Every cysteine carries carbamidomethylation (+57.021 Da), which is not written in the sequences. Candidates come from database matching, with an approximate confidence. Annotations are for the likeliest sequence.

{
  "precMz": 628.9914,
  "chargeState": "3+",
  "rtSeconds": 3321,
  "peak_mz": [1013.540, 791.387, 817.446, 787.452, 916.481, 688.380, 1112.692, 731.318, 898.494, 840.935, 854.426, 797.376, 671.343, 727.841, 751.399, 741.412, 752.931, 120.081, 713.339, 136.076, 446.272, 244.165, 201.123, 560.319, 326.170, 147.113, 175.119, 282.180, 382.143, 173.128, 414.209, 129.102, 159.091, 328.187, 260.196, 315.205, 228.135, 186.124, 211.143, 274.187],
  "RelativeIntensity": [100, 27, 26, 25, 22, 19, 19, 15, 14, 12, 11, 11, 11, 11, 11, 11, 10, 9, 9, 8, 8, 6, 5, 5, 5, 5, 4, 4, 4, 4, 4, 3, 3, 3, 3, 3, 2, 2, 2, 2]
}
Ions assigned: {"y1 +K": 147.113, "y2 +L": 260.196, "y3 +W": 446.272, "y4 +N": 560.319, "y5 +Q": 688.380, "y6 +V": 787.452, "y7 +E": 916.481, "y8 +P": 1013.540, "y1-18": 129.102, "y5-17": 671.343, "y7-18": 898.494, "b7-18": 854.426, "int. VQ": 228.135, "int. PEV": 326.170, "int. FSM[Oxidation]": 382.143, "imm. F": 120.081, "imm. Y": 136.076, "imm. W": 159.091}
Interpretation: LLFSM[Oxidation]YTPEVQNWLK (99%)
Chemical formula: C89H133N19O24S
Calculated monoisotopic mass: 1883.9492 Da
Share of listed intensity explained: 56%
Backbone bonds with an ion: 8 of 14
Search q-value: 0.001
Protein match: Isochorismatase-like domain-containing protein (PPAR00522_LOCUS15219, A0A7S0V9V2)
Residues: 87-101
Precursor neutral mass: 1883.952 Da
Order not fixed by the main ion series: L1-T7

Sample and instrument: The sample was prepared from Polytomella sp. SAG 198.80. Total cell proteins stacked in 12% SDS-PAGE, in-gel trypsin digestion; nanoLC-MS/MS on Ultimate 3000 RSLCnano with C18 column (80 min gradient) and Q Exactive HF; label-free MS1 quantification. Sample conditions: strain: SAG 198.80; material: cells; medium: HBP medium with butyrate (1 gC/L); time: exponential growth phase. For digestion, trypsin was used. Instrument of acquisition: Q Exactive HF.